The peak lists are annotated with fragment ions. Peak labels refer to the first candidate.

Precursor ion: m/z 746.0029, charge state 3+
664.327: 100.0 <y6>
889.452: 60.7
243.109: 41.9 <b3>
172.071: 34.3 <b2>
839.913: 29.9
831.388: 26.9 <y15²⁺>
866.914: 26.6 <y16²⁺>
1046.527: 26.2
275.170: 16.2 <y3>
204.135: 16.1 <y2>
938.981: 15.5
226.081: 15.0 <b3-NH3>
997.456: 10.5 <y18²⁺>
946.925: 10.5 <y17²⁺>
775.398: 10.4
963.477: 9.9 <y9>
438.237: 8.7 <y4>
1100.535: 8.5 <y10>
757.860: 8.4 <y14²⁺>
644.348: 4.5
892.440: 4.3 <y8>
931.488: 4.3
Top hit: NGATC[Carbamidomethyl]AFVDAEHALDPEYAGK - very strong
Modified residues: carbamidomethylation on C5 | Chemical formula: C96H142N26O34S | Monoisotopic mass: 2234.9902 Da | Intensity explained: 69% | Protein's organism: Pseudomonas putida | Neutral mass: 2234.987 Da | Order taken from the database: N1-G2, V8-E11, L14-D15, P16-E17, G20-K21

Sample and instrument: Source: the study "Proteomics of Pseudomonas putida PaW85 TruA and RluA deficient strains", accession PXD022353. This one is from Pseudomonas putida KT2440. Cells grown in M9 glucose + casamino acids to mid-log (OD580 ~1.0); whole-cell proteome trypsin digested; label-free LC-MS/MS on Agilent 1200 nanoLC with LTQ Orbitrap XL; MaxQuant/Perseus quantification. Recorded for this sample: strain: PaW85 (KT2440 isogenic); material: whole cells; genotype: truA deletion; medium: M9 glucose + casamino acids; time: mid-log phase. Peptides were generated by digestion with trypsin. Acquired on LTQ Orbitrap XL.